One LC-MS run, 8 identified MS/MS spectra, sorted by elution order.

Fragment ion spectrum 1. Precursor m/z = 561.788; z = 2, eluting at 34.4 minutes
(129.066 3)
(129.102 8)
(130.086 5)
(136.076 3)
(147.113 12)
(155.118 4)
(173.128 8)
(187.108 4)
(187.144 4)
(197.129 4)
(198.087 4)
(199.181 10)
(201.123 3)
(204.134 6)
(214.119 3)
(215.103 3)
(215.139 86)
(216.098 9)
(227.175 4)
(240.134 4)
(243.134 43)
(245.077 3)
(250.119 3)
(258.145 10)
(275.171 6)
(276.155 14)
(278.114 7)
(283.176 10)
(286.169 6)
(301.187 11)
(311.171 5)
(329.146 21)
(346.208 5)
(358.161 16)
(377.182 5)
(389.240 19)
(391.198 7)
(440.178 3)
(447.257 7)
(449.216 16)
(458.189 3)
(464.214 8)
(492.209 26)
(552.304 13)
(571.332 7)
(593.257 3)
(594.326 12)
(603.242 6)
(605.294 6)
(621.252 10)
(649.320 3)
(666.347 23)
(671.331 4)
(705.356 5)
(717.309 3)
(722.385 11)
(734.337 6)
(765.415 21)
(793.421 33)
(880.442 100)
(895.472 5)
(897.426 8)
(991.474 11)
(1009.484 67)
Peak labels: 147.113 is y1, 276.155 is y2, 389.240 is y3, 552.304 is y4, 666.347 is y5, 765.415 is y6, 880.442 is y7, 1009.484 is y8, 243.134 is b2, 358.161 is b3, 734.337 is b6, 129.102 is y1-H2O, 130.086 is y1-NH3, 258.145 is y2-H2O, 649.320 is y5-NH3, 991.474 is y8-H2O, 717.309 is b6-NH3, 215.139 is a2, 187.108 is int DV-CO, 214.119 is int VN, 215.103 is int DV, 245.077 is int ED, 250.119 is int NY-CO, 278.114 is int NY, 329.146 is int DVN, 377.182 is int VNY, 391.198 is int NYI, 458.189 is int EDVN, 492.209 is int DVNY, 136.076 is immonium Y
Candidate peptides:
  IEDVNYIEK [0.99]
Modifications: none; Calculated monoisotopic mass: 1121.5605 Da; Bonds covered: 8 of 8; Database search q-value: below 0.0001; Neutral mass: 1121.561 Da; Order not fixed by the main ion series: none

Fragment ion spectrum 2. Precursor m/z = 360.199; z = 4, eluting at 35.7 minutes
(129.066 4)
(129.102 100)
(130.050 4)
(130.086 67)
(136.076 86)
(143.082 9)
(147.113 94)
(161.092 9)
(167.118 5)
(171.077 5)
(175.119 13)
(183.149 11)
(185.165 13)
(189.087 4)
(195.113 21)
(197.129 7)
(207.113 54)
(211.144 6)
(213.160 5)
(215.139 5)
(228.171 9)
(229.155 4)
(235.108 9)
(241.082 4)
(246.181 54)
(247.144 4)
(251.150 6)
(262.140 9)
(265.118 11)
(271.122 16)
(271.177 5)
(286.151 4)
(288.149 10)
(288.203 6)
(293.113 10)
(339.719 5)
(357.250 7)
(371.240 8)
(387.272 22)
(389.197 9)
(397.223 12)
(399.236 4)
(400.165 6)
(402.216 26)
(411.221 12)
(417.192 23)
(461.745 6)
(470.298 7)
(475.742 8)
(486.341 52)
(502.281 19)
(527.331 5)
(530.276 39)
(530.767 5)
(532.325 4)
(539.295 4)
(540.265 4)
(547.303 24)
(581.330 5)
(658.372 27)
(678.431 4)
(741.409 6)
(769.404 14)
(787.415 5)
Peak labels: 147.113 is y1, 246.181 is y2, 288.149 is b2, 417.192 is b3, 530.276 is b4, 658.372 is b5, 411.221 is b6^2, 475.742 is b7^2, 540.265 is b8^2, 129.102 is y1-H2O, 130.086 is y1-NH3, 228.171 is y2-H2O, 229.155 is y2-NH3, 470.298 is y4-H2O, 271.122 is b2-NH3, 400.165 is b3-NH3, 402.216 is b6-H2O^2, 389.197 is a3, 502.281 is a4, 185.165 is int IV-CO, 213.160 is int IV, 265.118 is int YE-CO, 286.151 is int RE, 293.113 is int YE, 399.236 is int REI, 527.331 is int REIK, 136.076 is immonium Y
Candidate peptides:
  MREIKYEEIVK [0.99]
Modifications: none; Calculated monoisotopic mass: 1436.7697 Da; Bonds covered: 9 of 10; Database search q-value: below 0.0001; Neutral mass: 1436.767 Da; Order not fixed by the main ion series: M1-R2

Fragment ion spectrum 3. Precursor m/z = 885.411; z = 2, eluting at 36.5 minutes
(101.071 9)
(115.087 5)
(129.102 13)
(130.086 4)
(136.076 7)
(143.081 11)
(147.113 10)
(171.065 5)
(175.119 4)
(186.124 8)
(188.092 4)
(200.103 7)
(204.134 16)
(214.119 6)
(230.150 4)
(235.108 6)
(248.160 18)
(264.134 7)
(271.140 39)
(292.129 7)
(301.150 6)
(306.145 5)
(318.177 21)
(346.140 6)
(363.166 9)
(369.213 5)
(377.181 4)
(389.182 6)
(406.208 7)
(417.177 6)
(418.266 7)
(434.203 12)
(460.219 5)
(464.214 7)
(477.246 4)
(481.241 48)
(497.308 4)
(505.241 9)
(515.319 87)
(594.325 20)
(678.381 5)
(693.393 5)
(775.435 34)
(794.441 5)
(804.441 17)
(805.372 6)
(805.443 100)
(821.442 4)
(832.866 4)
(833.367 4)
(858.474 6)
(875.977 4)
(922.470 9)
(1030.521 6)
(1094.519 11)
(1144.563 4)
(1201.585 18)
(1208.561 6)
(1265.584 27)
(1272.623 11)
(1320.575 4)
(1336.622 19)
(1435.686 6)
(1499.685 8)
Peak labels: 147.113 is y1, 248.160 is y2, 418.266 is y4, 515.319 is y5, 678.381 is y6, 775.435 is y7, 922.470 is y8, 1094.519 is y10, 1208.561 is y11, 1265.584 is y12, 1336.622 is y13, 1499.685 is y14, 143.081 is b2, 271.140 is b3, 434.203 is b4, 505.241 is b5, 129.102 is y1-H2O, 130.086 is y1-NH3, 230.150 is y2-H2O, 497.308 is y5-H2O, 858.474 is y8-CH4SO, 1030.521 is y10-CH4SO, 1144.563 is y11-CH4SO, 1201.585 is y12-CH4SO, 1272.623 is y13-CH4SO, 1435.686 is y14-CH4SO, 805.372 is y15-H2O^2, 417.177 is b4-NH3, 115.087 is a2, 406.208 is a4, 477.246 is a5, 200.103 is int AQ, 235.108 is int YA, 264.134 is int QY-CO, 292.129 is int QY, 363.166 is int AQY, 369.213 is int PGIT, 101.071 is immonium Q, 136.076 is immonium Y
Candidate peptides:
  AAQYAGNGDM(+15.99)PYPGITK [0.99]
Modifications: oxidation on M10; Calculated monoisotopic mass: 1768.8090 Da; Bonds covered: 13 of 16; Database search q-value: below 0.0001; Neutral mass: 1768.807 Da; Order not fixed by the main ion series: G8-D9, G14-I15

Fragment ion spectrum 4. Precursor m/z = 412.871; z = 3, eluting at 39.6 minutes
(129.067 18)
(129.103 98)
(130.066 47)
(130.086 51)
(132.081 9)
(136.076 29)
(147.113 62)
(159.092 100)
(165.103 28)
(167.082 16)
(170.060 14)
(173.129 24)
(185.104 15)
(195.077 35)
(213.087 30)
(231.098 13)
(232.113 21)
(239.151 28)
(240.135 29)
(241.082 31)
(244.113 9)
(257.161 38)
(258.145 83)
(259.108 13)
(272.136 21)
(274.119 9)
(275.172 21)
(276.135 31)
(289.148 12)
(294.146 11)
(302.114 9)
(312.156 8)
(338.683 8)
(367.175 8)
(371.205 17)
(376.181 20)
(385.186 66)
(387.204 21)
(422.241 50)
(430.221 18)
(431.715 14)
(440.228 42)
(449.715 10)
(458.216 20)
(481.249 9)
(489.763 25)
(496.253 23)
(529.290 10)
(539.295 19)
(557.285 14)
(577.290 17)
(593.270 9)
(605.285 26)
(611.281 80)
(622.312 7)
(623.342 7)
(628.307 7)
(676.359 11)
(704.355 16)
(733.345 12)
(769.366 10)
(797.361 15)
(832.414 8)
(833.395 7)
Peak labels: 147.113 is y1, 275.172 is y2, 422.241 is y3, 440.228 is y6^2, 489.763 is y7^2, 129.103 is y1-H2O, 130.086 is y1-NH3, 257.161 is y2-H2O, 258.145 is y2-NH3, 431.715 is y6-NH3^2, 481.249 is y7-NH3^2, 241.082 is b2-H2O, 496.253 is b4-H2O, 611.281 is b5-H2O, 797.361 is b6-H2O, 231.098 is a2, 371.205 is int VRD, 458.216 is int RDW, 557.285 is int VRDW, 605.285 is int RDWF, 159.092 is immonium W
Candidate peptides:
  EEVRDWFQK [0.99]
Modifications: none; Calculated monoisotopic mass: 1235.5935 Da; Bonds covered: 5 of 8; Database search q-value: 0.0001; Neutral mass: 1235.591 Da; Order not fixed by the main ion series: R4-W6

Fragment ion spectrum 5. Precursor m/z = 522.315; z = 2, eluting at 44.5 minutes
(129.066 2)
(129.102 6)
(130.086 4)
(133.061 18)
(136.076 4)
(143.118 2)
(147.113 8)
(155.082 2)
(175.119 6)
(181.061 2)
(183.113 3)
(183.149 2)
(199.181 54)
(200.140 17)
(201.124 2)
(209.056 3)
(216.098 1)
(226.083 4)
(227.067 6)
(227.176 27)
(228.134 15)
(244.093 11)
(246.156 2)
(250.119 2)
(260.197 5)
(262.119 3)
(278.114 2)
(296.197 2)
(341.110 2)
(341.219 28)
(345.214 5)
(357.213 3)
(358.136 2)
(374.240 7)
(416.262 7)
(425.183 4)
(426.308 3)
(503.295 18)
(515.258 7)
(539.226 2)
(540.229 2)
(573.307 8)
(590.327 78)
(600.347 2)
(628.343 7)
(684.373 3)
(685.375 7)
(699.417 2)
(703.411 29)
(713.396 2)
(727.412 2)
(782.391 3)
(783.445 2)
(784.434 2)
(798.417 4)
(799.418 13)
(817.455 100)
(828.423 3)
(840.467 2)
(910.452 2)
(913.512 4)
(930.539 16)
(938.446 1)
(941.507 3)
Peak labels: 175.119 is y1, 246.156 is y2, 416.262 is y4, 503.295 is y5, 590.327 is y6, 703.411 is y7, 817.455 is y8, 930.539 is y9, 227.176 is b2, 341.219 is b3, 913.512 is y9-NH3, 199.181 is a2, 183.113 is int IS-H2O, 200.140 is int LN-CO, 201.124 is int IS, 228.134 is int LN
Candidate peptides:
  ILNISSGLAR [0.99]
Modifications: none; Calculated monoisotopic mass: 1042.6135 Da; Bonds covered: 8 of 9; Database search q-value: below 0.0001; Neutral mass: 1042.615 Da; Order not fixed by the main ion series: G7-L8

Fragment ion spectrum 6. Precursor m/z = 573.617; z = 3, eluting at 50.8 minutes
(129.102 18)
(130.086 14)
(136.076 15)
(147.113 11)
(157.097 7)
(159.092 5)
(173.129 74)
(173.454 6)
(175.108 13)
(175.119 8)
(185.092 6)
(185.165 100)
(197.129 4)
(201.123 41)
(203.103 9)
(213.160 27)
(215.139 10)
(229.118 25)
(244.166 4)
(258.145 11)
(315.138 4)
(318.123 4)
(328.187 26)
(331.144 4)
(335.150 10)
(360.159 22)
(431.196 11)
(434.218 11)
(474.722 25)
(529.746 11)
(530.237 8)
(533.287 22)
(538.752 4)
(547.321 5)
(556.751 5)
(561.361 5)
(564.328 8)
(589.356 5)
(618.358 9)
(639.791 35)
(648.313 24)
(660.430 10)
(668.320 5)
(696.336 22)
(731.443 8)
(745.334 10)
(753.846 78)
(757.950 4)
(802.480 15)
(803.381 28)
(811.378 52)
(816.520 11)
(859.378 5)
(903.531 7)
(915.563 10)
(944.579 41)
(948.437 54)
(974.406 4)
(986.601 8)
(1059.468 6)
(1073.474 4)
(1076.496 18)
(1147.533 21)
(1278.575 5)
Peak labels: 175.119 is y1, 335.150 is y2, 434.218 is y3, 533.287 is y4, 648.313 is y5, 811.378 is y6, 948.437 is y7, 474.722 is y7^2, 1076.496 is y8, 538.752 is y8^2, 1147.533 is y9, 1278.575 is y10, 639.791 is y10^2, 696.336 is y11^2, 753.846 is y12^2, 803.381 is y13^2, 213.160 is b2, 328.187 is b3, 318.123 is y2-NH3, 1059.468 is y8-NH3, 529.746 is y8-H2O^2, 530.237 is y8-NH3^2, 745.334 is y12-NH3^2, 185.165 is a2, 229.118 is int DL, 331.144 is int MAQ, 360.159 is int DLM, 431.196 is int DLMA, 136.076 is immonium Y
Candidate peptides:
  IVDLMAQHYDVVC(+57.02)R [0.99]
Modifications: carbamidomethylation on C13; Calculated monoisotopic mass: 1717.8280 Da; Bonds covered: 13 of 13; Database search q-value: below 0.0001; Neutral mass: 1717.829 Da; Order not fixed by the main ion series: none
Another precursor seems to contribute: TVGAGVVSTIIK, 2+, precursor 572.85. Ions: 147.113 is y1, 201.123 is b2, 258.145 is b3, 561.361 is y5, 660.430 is y6, 816.520 is y8, 944.579 is y10

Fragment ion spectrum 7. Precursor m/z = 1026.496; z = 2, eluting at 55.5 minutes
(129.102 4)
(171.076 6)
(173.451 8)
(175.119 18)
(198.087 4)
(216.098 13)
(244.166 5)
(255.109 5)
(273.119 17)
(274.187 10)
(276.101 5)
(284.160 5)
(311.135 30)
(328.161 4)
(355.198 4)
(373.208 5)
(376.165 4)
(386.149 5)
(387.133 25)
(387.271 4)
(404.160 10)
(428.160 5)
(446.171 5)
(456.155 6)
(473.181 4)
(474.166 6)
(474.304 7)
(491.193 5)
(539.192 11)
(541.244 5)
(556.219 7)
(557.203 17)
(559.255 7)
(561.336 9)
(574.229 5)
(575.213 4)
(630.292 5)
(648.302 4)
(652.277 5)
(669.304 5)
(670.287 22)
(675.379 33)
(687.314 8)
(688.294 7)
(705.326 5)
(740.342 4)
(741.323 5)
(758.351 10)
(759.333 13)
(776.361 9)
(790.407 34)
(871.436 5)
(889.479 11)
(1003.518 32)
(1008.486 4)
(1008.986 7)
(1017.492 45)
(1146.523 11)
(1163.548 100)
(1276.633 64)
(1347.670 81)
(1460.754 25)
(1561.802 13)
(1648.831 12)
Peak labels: 175.119 is y1, 274.187 is y2, 387.271 is y3, 474.304 is y4, 561.336 is y5, 675.379 is y6, 790.407 is y7, 889.479 is y8, 1003.518 is y9, 1163.548 is y10, 1276.633 is y11, 1347.670 is y12, 1460.754 is y13, 1561.802 is y14, 1648.831 is y15, 216.098 is b2, 273.119 is b3, 404.160 is b4, 491.193 is b5, 705.326 is b7, 776.361 is b8, 1146.523 is y10-NH3, 198.087 is b2-H2O, 255.109 is b3-H2O, 386.149 is b4-H2O, 387.133 is b4-NH3, 473.181 is b5-H2O, 474.166 is b5-NH3, 574.229 is b6-H2O, 575.213 is b6-NH3, 687.314 is b7-H2O, 688.294 is b7-NH3, 758.351 is b8-H2O, 759.333 is b8-NH3, 871.436 is b9-H2O, 376.165 is a4, 1017.492 is precursor-H2O^2, 276.101 is int SGM, 373.208 is int STLA
Candidate peptides:
  QSGMSTLAIC(+57.02)NVDNSSIVR [0.99]
Modifications: carbamidomethylation on C10; Calculated monoisotopic mass: 2050.9776 Da; Bonds covered: 17 of 18; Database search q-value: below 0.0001; Neutral mass: 2050.977 Da; Order not fixed by the main ion series: Q1-S2

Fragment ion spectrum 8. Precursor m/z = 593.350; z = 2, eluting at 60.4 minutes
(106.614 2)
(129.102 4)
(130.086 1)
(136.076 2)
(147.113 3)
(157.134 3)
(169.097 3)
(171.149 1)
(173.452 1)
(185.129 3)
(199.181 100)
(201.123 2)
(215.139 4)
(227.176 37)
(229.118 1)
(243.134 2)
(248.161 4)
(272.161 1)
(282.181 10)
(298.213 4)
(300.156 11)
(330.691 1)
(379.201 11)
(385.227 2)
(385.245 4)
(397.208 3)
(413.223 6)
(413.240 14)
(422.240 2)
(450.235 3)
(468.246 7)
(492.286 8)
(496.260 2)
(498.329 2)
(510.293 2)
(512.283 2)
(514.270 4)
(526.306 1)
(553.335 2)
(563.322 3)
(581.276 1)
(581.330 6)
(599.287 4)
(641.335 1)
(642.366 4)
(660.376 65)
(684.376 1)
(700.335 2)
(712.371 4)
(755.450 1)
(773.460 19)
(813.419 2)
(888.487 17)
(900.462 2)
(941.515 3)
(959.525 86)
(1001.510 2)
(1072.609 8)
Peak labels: 147.113 is y1, 248.161 is y2, 379.201 is y3, 492.286 is y4, 563.322 is y5, 660.376 is y6, 330.691 is y6^2, 773.460 is y7, 888.487 is y8, 959.525 is y9, 1072.609 is y10, 227.176 is b2, 298.213 is b3, 413.240 is b4, 129.102 is y1-H2O, 130.086 is y1-NH3, 642.366 is y6-H2O, 755.450 is y7-H2O, 941.515 is y9-H2O, 199.181 is a2, 385.245 is a4, 157.134 is int IA-CO, 169.097 is int PA, 185.129 is int IA, 201.123 is int DI-CO, 229.118 is int DI, 282.181 is int IPA, 300.156 is int IAD, 397.208 is int ADIP, 413.223 is int PALM, 514.270 is int PALMT
Candidate peptides:
  IIADIPALMTK [0.99]
Modifications: none; Calculated monoisotopic mass: 1184.6839 Da; Bonds covered: 10 of 10; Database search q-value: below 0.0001; Neutral mass: 1184.685 Da; Order not fixed by the main ion series: none

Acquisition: Species in the dataset: Sulfurospirillum multivorans and Sulfurospirillum cavolei NBRC 109482. Recorded for this sample: material: cells; extract: crude extract, short SDS gel cleanup. Digestion protease: trypsin. The instrument in this experiment was Orbitrap Fusion; ions were fragmented by HCD.